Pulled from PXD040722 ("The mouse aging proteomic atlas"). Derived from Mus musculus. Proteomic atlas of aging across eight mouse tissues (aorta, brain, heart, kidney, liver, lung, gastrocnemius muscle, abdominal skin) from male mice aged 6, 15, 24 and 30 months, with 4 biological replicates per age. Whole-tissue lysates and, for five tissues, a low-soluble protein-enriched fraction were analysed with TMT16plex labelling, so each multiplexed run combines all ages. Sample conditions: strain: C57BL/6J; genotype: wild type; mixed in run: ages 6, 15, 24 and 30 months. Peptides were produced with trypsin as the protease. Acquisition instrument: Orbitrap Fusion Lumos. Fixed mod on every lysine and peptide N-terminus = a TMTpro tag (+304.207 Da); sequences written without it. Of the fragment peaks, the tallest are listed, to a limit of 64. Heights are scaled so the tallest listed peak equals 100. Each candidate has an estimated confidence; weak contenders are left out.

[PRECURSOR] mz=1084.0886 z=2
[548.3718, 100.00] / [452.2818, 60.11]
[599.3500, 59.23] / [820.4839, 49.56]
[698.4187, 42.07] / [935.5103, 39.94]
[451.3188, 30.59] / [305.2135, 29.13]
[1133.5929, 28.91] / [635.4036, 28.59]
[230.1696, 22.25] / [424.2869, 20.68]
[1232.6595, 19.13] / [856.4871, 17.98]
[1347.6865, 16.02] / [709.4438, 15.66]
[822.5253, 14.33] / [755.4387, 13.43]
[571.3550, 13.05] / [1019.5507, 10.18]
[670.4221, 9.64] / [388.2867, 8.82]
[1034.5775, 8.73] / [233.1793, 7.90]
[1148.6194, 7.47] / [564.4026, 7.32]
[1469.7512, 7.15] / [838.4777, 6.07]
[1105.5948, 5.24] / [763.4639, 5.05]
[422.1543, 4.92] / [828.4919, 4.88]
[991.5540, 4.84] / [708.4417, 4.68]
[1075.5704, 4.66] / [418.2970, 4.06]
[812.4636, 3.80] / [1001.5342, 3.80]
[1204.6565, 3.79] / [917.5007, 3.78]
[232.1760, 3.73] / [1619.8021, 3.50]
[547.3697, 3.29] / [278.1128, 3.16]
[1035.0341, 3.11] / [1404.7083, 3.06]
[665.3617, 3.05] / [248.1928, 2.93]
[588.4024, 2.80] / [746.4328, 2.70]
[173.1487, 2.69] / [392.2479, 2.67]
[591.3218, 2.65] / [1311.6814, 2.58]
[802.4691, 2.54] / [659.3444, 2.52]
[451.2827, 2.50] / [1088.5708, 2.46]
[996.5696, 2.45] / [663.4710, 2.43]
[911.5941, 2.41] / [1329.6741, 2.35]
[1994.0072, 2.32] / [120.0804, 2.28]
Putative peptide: FFVGTYNVN(deam)GQSPK
Confidence in the match: 99%
Next best: none in contention
Mods: deamidation on N9 | Mass error: +0.9 ppm | Backbone bonds with an ion: 13 of 13 | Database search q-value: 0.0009 | From protein: Type II inositol 1,4,5-trisphosphate 5-phosphatase (Inpp5b, Q8K337) | Species: Mus musculus | Measured neutral mass: 2166.163 Da | Stretches of unproven order: none
Fragment ions:
| m/z | ion |
|---|---|
| 120.0804 | Imm-F |
| 278.1128 | int(YN) |
| 305.2135 | tag ion |
| 424.2869 | a_1 |
| 451.3188 | y_1 |
| 452.2818 | b_1 |
| 548.3718 | y_2 |
| 571.3550 | a_2 |
| 599.3500 | b_2 |
| 635.4036 | y_3 |
| 670.4221 | a_3 |
| 698.4187 | b_3 |
| 746.4328 | y_4-NH3 |
| 755.4387 | b_4 |
| 763.4639 | y_4 |
| 802.4691 | y_5-H2O |
| 820.4839 | y_5 |
| 828.4919 | a_5 |
| 838.4777 | b_5-H2O |
| 856.4871 | b_5 |
| 917.5007 | y_6-H2O |
| 935.5103 | y_6 |
| 991.5540 | a_6 |
| 1001.5342 | b_6-H2O |
| 1019.5507 | b_6 |
| 1034.5775 | y_7 |
| 1075.5704 | prec-NH3++ |
| 1105.5948 | a_7 |
| 1133.5929 | b_7 |
| 1148.6194 | y_8 |
| 1232.6595 | b_8 |
| 1311.6814 | y_9 |
| 1329.6741 | b_9-H2O |
| 1347.6865 | b_9 |
| 1404.7083 | b_10 |
| 1469.7512 | y_11 |
| 1619.8021 | b_12 |